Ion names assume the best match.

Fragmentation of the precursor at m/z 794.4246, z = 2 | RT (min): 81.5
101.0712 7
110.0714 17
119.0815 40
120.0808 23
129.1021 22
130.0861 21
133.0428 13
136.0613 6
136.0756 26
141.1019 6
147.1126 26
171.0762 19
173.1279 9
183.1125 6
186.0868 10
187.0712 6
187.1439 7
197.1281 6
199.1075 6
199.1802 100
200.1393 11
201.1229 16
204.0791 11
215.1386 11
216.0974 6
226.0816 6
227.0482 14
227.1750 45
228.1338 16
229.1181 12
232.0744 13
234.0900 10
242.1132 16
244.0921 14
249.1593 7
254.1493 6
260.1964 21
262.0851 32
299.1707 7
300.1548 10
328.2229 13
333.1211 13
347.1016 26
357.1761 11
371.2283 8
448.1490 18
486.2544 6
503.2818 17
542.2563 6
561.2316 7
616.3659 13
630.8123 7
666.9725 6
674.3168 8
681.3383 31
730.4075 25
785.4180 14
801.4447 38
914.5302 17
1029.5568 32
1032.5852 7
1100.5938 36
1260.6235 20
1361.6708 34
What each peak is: a2 = 199.1802, b2 = 227.1750, y7 = 801.4447, y10 = 1100.5938, y12 = 1361.6708, y9 = 1029.5568, TC(cam) internal = 262.0851, y12++ = 681.3383, y1 = 147.1126, C(cam)AD internal = 347.1016, y6 = 730.4075, y1-H2O = 129.1021, y2 = 260.1964, y1-NH3 = 130.0861, y11 = 1260.6235, TC(cam)AD internal = 448.1490, y4 = 503.2818, y8 = 914.5302, DL-CO internal = 201.1229, NL internal = 228.1338, prec-H2O++ = 785.4180, NE internal = 244.0921, y5 = 616.3659, b3 = 328.2229, immonium C(cam) = 133.0428, C(cam)A internal = 232.0744, TC(cam)A internal = 333.1211, DL internal = 229.1181, C(cam)A-CO internal = 204.0791, IT internal = 215.1386, LNE internal = 357.1761, NL-CO internal = 200.1393, ADL internal = 300.1548, AN internal = 186.0868, TC(cam)-CO internal = 234.0900, b6 = 674.3168, y3-H2O = 371.2283, LAN internal = 299.1707, y11++ = 630.8123, IT-CO internal = 187.1439, NE-CO internal = 216.0974, AD internal = 187.0712, y4-NH3 = 486.2544, NE-H2O internal = 226.0816, IT-H2O internal = 197.1281
Sequence: IITC(cam)ADLANLNEIK, near certain
Modified residues: carbamidomethylation on C4
Elemental formula: C68H118N18O23S
Monoisotopic mass: 1586.8338 Da
Share of listed intensity explained: 78%
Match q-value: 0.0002
Protein's organism: Brugia malayi

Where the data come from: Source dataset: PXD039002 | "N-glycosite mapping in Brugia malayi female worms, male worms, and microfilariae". Organism: Brugia malayi. The sample: material: microfilariae; time: microfilariae; treatment: PNGase F deglycosylation in 18O water; extract: total tryptic peptides (no enrichment). Peptides were generated by digestion with trypsin. Fragment spectra were generated by HCD and measured on Q Exactive.